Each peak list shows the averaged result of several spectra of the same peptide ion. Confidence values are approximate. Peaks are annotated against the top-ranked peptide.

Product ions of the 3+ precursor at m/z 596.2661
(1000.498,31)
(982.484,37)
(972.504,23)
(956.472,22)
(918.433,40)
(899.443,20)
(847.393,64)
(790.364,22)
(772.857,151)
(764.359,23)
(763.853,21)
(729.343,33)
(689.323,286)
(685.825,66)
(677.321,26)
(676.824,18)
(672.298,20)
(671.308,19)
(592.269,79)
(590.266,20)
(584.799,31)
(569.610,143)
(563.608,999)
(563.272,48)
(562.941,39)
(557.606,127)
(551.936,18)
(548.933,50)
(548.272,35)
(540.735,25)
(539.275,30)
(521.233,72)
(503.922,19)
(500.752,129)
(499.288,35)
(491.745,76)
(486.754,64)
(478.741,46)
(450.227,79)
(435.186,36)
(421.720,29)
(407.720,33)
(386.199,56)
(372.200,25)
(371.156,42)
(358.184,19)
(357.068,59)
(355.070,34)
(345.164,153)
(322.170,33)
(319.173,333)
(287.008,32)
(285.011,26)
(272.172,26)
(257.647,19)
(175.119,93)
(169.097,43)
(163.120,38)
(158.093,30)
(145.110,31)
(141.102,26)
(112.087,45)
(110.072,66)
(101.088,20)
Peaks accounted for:
m/z 175.119: y1
m/z 319.173: y3
m/z 521.233: y5
m/z 592.269: y6
m/z 689.323: y7
m/z 345.164: y7²⁺
m/z 790.364: y8
m/z 847.393: y9
m/z 918.433: y10
m/z 371.156: b5²⁺
m/z 435.186: b6²⁺
m/z 158.093: y1-NH3
m/z 671.308: y7-H2O
m/z 672.298: y7-NH3
m/z 729.343: y15-H3PO4²⁺
m/z 358.184: b3-H3PO4
m/z 257.647: b4-H3PO4²⁺
m/z 322.170: b5-H3PO4²⁺
m/z 386.199: b6-H3PO4²⁺
m/z 421.720: b7-H3PO4²⁺
m/z 899.443: b8-H3PO4
m/z 450.227: b8-H3PO4²⁺
m/z 1000.498: b9-H3PO4
m/z 500.752: b9-H3PO4²⁺
m/z 540.735: b9-H2O²⁺
m/z 584.799: b11-H3PO4²⁺
m/z 685.825: b13-H3PO4²⁺
m/z 563.608: parent-H3PO4³⁺
m/z 590.266: parent-H2O³⁺
m/z 141.102: int PA-CO
m/z 169.097: int PA
m/z 112.087: Imm-R-NH3
m/z 145.110: whole tag
Putative peptide: [+144.1021]-SGS[+79.9663]REQAGTPASDGSR (0.70) / [+144.1021]-S[+79.9663]GSREQAGTPASDGSR (0.25)
Protein: Junction-mediating and -regulatory protein (Jmy, Q9QXM1) | Position in protein: 56-71

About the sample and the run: The sample analysed here came from Mus musculus. Fragmentation | HCD.